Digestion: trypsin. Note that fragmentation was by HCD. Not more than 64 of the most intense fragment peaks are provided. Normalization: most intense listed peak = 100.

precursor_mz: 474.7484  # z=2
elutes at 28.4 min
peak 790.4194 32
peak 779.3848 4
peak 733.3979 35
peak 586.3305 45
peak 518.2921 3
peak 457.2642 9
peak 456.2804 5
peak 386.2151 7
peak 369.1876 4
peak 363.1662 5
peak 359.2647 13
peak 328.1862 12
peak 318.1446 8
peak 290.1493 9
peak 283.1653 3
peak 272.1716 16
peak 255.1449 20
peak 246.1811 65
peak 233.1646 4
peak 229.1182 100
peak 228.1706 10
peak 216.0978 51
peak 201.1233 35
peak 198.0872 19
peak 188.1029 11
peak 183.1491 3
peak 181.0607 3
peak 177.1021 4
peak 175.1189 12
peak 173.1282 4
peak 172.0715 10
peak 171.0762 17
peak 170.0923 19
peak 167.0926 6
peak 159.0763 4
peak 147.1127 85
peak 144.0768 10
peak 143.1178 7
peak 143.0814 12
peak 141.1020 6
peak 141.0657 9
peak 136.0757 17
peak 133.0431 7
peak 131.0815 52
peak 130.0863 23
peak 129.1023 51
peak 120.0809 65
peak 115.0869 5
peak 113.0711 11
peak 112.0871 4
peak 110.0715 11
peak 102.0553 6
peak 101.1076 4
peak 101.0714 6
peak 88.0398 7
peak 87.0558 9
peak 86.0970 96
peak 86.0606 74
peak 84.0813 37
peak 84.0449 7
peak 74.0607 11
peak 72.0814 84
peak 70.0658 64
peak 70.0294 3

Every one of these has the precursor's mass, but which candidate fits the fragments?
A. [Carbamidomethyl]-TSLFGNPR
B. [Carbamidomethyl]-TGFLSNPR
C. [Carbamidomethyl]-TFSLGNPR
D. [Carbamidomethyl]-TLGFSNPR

B fits best.

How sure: 85%
Fragment assignments:
- 70.07: P immonium
- 74.06: T immonium
- 86.10: L/I immonium
- 87.06: N immonium
- 112.09: R-NH3 immonium
- 120.08: F immonium
- 131.08: a1
- 159.08: b1
- 175.12: y1
- 188.10: a2
- 198.09: b2-H2O
- 216.10: b2
- 255.14: y2-NH3
- 272.17: y2
- 363.17: b3
- 369.19: y3-NH3
- 386.22: y3
- 586.33: y5
- 733.40: y6
- 790.42: y7